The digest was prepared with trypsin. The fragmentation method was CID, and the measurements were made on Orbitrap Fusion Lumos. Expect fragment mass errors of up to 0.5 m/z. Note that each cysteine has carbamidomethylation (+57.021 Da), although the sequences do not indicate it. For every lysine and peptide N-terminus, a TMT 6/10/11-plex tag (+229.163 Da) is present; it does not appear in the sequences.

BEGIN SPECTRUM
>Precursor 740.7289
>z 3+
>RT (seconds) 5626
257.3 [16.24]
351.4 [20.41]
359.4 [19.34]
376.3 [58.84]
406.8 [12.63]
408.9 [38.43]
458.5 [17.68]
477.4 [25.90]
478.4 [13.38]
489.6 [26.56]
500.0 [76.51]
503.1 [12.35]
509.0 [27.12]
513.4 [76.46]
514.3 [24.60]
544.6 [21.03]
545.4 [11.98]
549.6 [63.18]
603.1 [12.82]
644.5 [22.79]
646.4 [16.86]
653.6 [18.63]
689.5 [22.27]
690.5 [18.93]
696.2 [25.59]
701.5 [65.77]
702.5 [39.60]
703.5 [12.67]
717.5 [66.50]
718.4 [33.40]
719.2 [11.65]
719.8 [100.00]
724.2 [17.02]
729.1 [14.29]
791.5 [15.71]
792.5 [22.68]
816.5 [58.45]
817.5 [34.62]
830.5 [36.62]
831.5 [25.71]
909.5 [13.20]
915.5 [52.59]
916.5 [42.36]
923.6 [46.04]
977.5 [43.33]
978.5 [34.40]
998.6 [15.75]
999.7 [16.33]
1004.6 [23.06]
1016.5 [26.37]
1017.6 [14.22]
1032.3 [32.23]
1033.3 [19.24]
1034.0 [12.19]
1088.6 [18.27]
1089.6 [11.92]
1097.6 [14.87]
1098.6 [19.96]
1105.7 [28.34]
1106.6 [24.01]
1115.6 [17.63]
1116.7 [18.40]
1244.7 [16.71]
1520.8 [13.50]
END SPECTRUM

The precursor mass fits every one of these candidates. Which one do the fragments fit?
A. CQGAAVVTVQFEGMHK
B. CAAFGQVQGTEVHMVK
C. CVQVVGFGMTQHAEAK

Answer: A (CQGAAVVTVQFEGMHK).

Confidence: 99%
Peaks accounted for:
  376.3 y1
  513.4 y2
  257.3 y2^2+
  644.5 y3
  701.5 y4
  351.4 y4^2+
  830.5 y5
  977.5 y6
  1105.7 y7
  603.1 y8^2+
  653.6 y9^2+
  646.4 b4
  717.5 b5
  816.5 b6
  408.9 b6^2+
  915.5 b7
  458.5 b7^2+
  1016.5 b8
  509.0 b8^2+
  1115.6 b9
  696.2 b11^2+
  1088.6 y7-NH3
  998.6 b8-H2O
  500.0 b8-H2O^2+
  1097.6 b9-H2O
  1098.6 b9-NH3
  359.4 b5^2+ or y1-NH3
  549.6 y13^3+ or b9-H2O^2+
  514.3 y2 isotope
  718.4 b5 isotope
  817.5 b6 isotope
  978.5 y6 isotope
  1017.6 b8 isotope
  1089.6 y7-NH3 isotope
  1106.6 y7 isotope